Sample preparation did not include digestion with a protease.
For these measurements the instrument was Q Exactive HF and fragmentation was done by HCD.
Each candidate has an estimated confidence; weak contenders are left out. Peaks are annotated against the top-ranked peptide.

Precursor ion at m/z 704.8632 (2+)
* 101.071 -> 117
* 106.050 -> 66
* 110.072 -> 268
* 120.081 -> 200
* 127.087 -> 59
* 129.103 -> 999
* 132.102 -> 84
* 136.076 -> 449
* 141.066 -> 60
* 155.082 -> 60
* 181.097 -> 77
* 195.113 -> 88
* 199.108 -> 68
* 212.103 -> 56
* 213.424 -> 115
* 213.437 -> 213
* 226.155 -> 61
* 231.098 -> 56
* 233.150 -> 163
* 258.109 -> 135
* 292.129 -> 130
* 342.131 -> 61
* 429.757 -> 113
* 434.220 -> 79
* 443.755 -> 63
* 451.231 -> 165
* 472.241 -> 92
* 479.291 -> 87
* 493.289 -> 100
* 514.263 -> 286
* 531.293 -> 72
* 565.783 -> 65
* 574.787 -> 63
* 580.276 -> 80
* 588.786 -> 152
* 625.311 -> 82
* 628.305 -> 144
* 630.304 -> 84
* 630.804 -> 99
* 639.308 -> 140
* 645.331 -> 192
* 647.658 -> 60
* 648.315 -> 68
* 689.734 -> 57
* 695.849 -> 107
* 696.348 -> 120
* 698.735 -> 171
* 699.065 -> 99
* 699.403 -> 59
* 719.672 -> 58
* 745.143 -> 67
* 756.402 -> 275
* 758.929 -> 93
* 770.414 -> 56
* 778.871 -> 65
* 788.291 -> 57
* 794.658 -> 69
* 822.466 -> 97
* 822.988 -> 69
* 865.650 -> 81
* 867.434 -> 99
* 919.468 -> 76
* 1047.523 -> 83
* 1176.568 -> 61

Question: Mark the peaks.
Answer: Y immonium = 136.076, b4 = 514.263, b6 = 756.402, b7-H2O(2+) = 451.231, y2 = 233.150, b9(2+) = 588.786, b5 = 628.305, b10(2+) = 639.308, p-NH3(2+) = 696.348, Q immonium = 101.071, p-H2O(2+) = 695.849, b10-H2O(2+) iso1 = 630.804, y4-H2O = 472.241, y1 = 132.102, b10-H2O(2+) = 630.304, b8 = 1047.523, b9-NH3(2+) = 580.276, b7 = 919.468, b9 = 1176.568

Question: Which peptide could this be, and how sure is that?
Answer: RELDNKYQETL - 99%

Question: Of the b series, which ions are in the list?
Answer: b4, b5, b6, b7, b8, b9 and b10.

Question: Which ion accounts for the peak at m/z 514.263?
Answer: m/z 514.263 = b4; the first 4 residues (RELD), charge 1+.